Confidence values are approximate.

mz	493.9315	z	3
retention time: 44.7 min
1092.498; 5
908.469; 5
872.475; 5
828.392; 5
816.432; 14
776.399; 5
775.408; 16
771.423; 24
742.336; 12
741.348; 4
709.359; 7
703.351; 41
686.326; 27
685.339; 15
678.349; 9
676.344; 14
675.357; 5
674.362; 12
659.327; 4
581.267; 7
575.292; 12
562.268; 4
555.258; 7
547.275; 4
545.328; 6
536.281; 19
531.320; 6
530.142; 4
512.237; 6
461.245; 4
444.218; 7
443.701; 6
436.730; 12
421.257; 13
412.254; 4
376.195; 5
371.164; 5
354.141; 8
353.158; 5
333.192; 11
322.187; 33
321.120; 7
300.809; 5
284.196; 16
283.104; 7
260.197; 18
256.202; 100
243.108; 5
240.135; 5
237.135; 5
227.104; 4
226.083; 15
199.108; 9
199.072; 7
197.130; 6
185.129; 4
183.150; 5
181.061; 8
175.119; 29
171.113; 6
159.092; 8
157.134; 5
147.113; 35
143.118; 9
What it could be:
* KSGAEVHPEGVELK (near certain, 99%)
Elemental formula: C64H106N18O22; Error: -0.2 ppm; Order not fixed by the main ion series: S2-V6, G10-E12
Annotation:
147.113	y1
199.108	b2-17
260.197	y2
545.328	y5
674.362	y6
676.344	y13(2+)
709.359	b7
771.423	y7
908.469	y8

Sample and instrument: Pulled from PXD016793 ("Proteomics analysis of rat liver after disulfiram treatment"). Source organism: Rattus norvegicus. Conditions of this sample: strain: Sprague-Dawley; material: liver; treatment: none (standard diet alone); dose: 0 mg/kg body weight; medium: standard diet; time: 12 weeks. The peptides result from digestion with trypsin. Acquisition: HCD on Q Exactive.